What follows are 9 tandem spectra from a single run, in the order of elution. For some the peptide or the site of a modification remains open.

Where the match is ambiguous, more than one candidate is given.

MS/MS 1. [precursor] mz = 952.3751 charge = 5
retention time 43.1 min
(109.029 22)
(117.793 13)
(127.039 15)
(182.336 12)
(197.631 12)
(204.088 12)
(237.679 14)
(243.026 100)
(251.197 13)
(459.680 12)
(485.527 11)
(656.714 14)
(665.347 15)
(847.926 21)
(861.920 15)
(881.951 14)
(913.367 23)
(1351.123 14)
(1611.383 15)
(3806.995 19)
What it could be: no confident match

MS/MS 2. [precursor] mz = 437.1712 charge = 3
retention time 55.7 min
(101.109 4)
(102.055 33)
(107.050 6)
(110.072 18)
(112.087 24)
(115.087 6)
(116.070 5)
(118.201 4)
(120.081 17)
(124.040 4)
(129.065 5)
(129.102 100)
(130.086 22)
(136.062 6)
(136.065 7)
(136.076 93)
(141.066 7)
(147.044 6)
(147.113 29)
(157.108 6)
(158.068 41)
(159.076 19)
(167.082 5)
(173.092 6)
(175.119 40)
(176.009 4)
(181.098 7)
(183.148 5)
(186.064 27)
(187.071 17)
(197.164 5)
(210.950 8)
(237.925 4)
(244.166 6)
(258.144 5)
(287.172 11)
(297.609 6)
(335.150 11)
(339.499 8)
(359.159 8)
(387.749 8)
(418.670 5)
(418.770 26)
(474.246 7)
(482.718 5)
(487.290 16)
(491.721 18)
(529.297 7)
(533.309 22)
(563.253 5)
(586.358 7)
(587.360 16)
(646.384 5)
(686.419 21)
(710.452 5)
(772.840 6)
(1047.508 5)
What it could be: no reliable match

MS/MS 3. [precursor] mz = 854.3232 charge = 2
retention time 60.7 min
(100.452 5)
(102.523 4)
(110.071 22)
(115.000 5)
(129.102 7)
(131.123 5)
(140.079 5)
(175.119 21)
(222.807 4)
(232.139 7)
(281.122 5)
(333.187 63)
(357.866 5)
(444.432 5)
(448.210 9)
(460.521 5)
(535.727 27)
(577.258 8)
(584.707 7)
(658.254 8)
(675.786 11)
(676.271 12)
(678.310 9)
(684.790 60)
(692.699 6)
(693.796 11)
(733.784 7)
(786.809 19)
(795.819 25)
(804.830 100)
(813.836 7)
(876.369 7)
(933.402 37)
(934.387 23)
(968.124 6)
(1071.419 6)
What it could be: no peptide assigned

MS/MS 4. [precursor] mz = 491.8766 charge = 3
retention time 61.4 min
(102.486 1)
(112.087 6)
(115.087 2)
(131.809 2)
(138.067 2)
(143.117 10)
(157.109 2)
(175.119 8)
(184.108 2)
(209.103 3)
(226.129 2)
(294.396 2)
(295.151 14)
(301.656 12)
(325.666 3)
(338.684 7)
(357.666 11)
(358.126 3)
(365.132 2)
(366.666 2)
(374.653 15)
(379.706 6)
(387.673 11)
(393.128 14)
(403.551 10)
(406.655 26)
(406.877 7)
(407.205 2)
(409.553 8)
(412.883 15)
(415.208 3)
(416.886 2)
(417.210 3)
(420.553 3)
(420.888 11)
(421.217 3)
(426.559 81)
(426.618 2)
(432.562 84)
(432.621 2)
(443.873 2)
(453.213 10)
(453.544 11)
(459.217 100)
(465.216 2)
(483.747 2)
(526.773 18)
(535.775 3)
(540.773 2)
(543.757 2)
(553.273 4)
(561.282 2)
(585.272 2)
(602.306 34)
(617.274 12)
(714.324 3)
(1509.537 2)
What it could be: no peptide assigned

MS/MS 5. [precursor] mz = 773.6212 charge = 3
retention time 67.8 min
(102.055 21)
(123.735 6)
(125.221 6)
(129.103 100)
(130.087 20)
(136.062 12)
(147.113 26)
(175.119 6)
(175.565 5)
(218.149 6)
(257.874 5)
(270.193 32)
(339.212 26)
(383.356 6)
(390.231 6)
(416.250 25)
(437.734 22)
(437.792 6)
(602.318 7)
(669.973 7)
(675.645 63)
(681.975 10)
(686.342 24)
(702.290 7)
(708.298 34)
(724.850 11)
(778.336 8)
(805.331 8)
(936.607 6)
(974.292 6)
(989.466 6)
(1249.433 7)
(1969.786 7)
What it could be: none found

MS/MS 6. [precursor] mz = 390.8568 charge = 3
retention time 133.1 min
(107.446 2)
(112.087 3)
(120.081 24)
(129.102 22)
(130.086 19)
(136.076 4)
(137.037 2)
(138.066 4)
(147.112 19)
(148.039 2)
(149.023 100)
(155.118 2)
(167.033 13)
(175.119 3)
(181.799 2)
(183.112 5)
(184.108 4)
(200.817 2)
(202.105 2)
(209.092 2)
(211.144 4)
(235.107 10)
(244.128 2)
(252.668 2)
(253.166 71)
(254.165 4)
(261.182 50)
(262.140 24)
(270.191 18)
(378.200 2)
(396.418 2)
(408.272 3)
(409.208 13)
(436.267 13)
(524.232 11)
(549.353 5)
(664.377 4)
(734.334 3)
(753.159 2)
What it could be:
1. LRPS(ph)LDFDK: very strong
Molecular formula: C49H80N13O18P
Mass error: +0.3 ppm
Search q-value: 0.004
From protein: Protein FAM53C (FAM53C, Q9NYF3)
Species: Homo sapiens
Stretches of unproven order: L1-R2, P3-L5
Fragment annotation: {"112.087": "imm R-NH3", "120.081": "imm F", "129.102": "y1-H2O", "130.086": "y1-NH3", "147.112": "y1", "175.119": "b3-H2O^2", "244.128": "y2-H2O", "253.166": "b2-NH3", "262.140": "y2", "270.191": "b2", "409.208": "y3", "436.267": "b4-H3PO4", "524.232": "y4", "549.353": "b5-H3PO4", "664.377": "b6-H3PO4"}

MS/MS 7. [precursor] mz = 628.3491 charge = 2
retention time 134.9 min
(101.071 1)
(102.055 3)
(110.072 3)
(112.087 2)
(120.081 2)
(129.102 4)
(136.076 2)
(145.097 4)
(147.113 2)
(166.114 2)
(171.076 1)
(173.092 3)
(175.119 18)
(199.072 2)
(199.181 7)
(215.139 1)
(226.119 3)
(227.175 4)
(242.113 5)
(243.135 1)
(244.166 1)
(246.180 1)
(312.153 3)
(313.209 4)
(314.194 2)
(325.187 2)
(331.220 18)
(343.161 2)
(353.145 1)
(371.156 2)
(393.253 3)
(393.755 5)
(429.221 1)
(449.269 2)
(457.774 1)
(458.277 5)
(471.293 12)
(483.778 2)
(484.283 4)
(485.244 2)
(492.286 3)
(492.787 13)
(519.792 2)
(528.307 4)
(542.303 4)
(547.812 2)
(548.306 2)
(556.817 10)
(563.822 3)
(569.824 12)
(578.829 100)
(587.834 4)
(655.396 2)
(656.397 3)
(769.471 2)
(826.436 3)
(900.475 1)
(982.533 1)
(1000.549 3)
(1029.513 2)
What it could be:
1. ILEDNSIPQVK: moderate
Fragment annotation: {"101.071": "imm Q", "102.055": "imm E", "129.102": "y1-H2O", "147.113": "y1", "199.181": "a2", "227.175": "b2", "246.180": "y2", "471.293": "y4", "900.475": "y8", "1029.513": "y9"}

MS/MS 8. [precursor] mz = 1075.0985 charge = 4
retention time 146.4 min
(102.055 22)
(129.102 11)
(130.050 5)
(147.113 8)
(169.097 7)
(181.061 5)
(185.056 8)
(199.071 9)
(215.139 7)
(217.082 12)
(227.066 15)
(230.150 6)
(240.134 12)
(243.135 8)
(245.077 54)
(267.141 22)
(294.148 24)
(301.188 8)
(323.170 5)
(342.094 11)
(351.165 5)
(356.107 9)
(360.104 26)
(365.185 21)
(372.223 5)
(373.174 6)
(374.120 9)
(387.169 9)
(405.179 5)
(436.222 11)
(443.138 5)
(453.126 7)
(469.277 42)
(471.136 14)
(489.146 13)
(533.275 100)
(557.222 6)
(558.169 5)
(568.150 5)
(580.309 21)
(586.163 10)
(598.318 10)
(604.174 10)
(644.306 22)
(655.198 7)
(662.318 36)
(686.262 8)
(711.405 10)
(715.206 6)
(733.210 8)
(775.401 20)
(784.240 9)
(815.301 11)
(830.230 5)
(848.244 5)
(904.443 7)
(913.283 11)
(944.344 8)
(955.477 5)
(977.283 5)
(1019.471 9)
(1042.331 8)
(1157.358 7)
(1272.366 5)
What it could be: unknown

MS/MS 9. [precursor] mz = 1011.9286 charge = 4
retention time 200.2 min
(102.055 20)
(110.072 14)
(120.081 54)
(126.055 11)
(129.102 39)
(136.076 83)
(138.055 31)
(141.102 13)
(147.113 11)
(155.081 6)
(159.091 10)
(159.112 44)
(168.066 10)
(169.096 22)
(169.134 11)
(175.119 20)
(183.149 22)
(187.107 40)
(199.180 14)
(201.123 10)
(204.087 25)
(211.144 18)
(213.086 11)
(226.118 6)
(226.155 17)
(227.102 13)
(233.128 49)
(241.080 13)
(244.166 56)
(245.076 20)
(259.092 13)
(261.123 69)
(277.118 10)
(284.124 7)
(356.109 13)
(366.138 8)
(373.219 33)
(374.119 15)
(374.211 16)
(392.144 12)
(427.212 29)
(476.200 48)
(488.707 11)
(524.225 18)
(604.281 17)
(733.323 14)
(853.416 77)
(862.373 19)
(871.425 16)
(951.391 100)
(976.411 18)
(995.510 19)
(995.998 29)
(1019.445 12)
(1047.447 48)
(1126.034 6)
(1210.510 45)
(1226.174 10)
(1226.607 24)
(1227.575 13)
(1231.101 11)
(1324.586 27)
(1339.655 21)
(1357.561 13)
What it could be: no reliable match

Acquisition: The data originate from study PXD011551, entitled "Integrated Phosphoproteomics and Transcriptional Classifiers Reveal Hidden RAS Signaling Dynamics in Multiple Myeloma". The material is from Homo sapiens. Conditions of this sample: health: multiple myeloma; strain: AMO-1; extract: phosphopeptide enrichment (Fe3+-IMAC). Protease for the digest: trypsin. The instrument in this experiment was Q Exactive Plus; ions were fragmented by HCD.